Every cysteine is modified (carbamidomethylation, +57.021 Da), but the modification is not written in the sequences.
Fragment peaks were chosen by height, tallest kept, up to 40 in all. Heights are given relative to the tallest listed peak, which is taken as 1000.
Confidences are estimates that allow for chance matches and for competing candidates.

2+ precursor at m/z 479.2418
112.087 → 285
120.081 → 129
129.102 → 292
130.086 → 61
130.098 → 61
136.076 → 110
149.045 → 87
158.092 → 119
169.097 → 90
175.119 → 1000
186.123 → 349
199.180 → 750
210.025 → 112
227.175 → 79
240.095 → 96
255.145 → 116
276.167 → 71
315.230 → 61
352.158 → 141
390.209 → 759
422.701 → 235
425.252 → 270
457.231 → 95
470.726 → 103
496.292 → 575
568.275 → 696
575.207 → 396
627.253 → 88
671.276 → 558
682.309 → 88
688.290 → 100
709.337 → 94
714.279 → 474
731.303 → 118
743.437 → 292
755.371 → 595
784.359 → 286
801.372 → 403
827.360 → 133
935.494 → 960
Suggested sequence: IIGFDNTR plus a sodium ion in place of a proton (+21.982 Da), site not determined - fairly high, 90%
Observed mass: 956.469 Da
Assignments: 112.087 imm. R-NH3; 120.081 imm. F; 158.092 y1-NH3; 175.119 y1; 199.180 a2; 227.175 b2; 276.167 y2; 390.209 y3; 422.701 y7++; 470.726 precursor-NH3++; 568.275 b5; 714.279 y6-NH3; 731.303 y6; 827.360 y7-NH3

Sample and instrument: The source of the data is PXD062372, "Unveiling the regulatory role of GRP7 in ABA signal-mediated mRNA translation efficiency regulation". This sample is of Arabidopsis thaliana origin. The protease used was trypsin. Fragmentation method: HCD.